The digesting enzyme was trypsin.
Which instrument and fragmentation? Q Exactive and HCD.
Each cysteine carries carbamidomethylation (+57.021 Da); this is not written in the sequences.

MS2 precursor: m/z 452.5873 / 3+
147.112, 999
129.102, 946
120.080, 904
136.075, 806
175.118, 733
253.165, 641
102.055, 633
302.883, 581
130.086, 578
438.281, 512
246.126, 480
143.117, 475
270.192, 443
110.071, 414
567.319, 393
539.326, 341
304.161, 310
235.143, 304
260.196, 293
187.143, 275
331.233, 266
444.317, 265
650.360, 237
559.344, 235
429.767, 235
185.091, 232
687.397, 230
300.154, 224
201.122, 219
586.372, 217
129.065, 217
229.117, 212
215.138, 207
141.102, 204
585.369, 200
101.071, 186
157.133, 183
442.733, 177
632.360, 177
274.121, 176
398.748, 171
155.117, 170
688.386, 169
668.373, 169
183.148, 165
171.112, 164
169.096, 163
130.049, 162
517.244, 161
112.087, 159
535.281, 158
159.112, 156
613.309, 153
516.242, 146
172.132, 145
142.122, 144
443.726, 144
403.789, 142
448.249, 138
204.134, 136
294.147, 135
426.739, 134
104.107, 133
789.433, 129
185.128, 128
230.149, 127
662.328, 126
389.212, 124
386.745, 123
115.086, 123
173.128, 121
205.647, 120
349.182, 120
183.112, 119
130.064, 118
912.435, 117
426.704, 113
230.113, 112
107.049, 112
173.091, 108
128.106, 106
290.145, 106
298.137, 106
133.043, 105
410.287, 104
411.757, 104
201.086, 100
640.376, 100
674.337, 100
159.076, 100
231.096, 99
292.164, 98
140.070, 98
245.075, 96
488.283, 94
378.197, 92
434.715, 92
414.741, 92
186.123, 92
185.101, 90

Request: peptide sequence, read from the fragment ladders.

The precursor at m/z 452.5873, charge 3+, has a neutral mass of 1354.740 Da.

From a start of water plus a proton (19.018), the y ions read from the C-terminal end:
y1 147.112: +128.094 = K
y2 260.196: +113.084 = L/I
y3 331.233: +71.037 = A
y4 444.317: +113.084 = L/I
y5 559.344: +115.027 = D
y6 688.386: +129.042 = E
y7 789.433: +101.047 = T
Whole peptide (MH+) minus the last y ion: 566.31 = a gap, not read here

b ladder as read from the N-terminus, with a proton (1.007) as the base:
b2 270.192: +269.185 = perhaps L/I + R (order unknown)
b4 438.281: +168.089 = perhaps A + P (order unknown)
b5 567.319: +129.038 = E
b6 668.373: +101.054 = T
b8 912.435: +244.062 = perhaps D + E (order unknown)

Putting the steps together: <269.185><168.089>ETEDLALK. This is not a full sequence. Each L may be isoleucine.

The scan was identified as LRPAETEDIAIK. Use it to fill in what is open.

- LR: calculated 269.185, observed 269.185
- PA: calculated 168.090, observed 168.089
Whole peptide: calculated 1354.746 Da, measured 1354.740.

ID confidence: 0.99
Annotated peaks:
| m/z | ion |
|---|---|
| 102.055 | imm E |
| 112.087 | imm R-NH3 |
| 129.102 | y1-H2O |
| 130.086 | y1-NH3 |
| 147.112 | y1 |
| 175.118 | b3-H2O++ |
| 253.165 | b2-NH3 |
| 260.196 | y2 |
| 270.192 | b2 |
| 298.137 | int PAE |
| 300.154 | int DIA |
| 331.233 | y3 |
| 410.287 | a4 |
| 438.281 | b4 |
| 444.317 | y4 |
| 539.326 | a5 |
| 559.344 | y5 |
| 567.319 | b5 |
| 640.376 | a6 |
| 650.360 | b6-H2O |
| 668.373 | b6 |
| 688.386 | y6 |
| 789.433 | y7 |
| 912.435 | b8 |